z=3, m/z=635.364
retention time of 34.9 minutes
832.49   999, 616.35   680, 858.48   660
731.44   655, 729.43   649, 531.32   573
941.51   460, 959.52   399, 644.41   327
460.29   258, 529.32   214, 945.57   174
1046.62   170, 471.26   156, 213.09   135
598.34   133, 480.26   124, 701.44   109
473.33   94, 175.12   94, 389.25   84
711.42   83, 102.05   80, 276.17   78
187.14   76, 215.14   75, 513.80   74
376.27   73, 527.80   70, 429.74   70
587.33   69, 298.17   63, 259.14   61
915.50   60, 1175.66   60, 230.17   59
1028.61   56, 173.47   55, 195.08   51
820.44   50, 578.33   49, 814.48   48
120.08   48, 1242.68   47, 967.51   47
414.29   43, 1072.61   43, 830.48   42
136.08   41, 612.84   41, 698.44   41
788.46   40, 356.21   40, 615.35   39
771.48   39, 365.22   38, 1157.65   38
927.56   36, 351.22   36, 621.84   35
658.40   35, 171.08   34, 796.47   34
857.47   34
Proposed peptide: (+229.16)-ALDSIETLTSLAALTR
Chance of being right: 0.99
Modified residues: a TMT 6/10/11-plex tag on the N-terminus
Molecular formula: C80[13C]4H147N20[15N]O28
Monoisotopic mass: 1903.0829 Da
Bonds covered: 14 of 15
Protein match: Nucleoporin NUP84 (NUP84, G0SER9)
Species: Chaetomium thermophilum
Observed mass: 1903.070 Da
Order taken from the database: A1-L2
Peak labels:
mz,ion
102.05,immonium E
175.12,y1
187.14,int(TL-CO)
215.14,int(TL)
230.17,cleaved tag
259.14,y2-NH3
276.17,y2
389.25,y3
414.29,b2
460.29,y4
529.32,b3
531.32,y5
598.34,b4-H2O
616.35,b4
644.41,y6
701.44,a5
711.42,b5-H2O
729.43,b5
731.44,y7
814.48,y8-H2O
830.48,a6
832.49,y8
858.48,b6
927.56,y9-H2O
941.51,b7-H2O
945.57,y9
959.52,b7
1028.61,y10-H2O
1046.62,y10
1072.61,b8
1157.65,y11-H2O
1175.66,y11
1242.68,b10-H2O

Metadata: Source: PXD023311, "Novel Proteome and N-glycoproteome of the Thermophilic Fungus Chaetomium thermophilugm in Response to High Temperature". The origin of the sample is Thermochaetoides thermophila. Sample details: strain: CGMCC 3.17990; material: mycelium; medium: CCM medium; time: 3 days growth; temperature: 30, 50 and 55 °C mixed in one TMT set; fraction: 17. Digestion protease: trypsin. Spectra were acquired by HCD fragmentation; the instrument was Q Exactive Plus.